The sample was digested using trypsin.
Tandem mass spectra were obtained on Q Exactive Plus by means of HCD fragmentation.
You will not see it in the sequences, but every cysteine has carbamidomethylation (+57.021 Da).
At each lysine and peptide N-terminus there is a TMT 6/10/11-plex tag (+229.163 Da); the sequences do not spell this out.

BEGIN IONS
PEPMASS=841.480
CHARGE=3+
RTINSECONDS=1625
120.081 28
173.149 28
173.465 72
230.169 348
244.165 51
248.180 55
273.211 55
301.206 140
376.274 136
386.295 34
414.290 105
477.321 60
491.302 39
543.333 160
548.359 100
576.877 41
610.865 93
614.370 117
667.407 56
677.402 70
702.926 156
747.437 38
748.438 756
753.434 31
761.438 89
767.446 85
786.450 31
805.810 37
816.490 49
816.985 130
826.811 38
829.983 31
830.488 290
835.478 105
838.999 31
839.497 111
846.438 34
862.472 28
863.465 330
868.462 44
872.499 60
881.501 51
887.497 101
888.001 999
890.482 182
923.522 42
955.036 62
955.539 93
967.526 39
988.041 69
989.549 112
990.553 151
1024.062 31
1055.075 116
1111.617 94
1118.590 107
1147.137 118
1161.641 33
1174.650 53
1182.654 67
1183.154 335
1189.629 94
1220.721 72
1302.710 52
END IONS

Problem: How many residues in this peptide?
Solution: Residues: 17.

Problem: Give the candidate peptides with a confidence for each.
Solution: {"AIEAFEVEAIKN(+0.98)AEATK": 0.99}

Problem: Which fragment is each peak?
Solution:
ion	m/z
y1	376.274
y2	477.321
y3	548.359
y4	677.402
y5	748.438
y6	863.465
y7	1220.721
y7++	610.865
y8++	667.407
y9++	702.926
y10++	767.446
y11++	816.985
y12++	881.501
y13++	955.036
y14++	990.553
y15++	1055.075
y16++	1111.617
b1	301.206
b2	414.290
b3	543.333
b4	614.370
b5	761.438
b6	890.482
b7	989.549
b8	1118.590
b9	1189.629
b10	1302.710
b11++	830.488
b12++	888.001
b13++	923.522
b14++	988.041
y6-NH3	846.438
y12-H2O++	872.499
a1	273.211
a2	386.295
precursor-H2O+++	835.478
imm. F	120.081
intact tag	230.169
y13++ 13C	955.539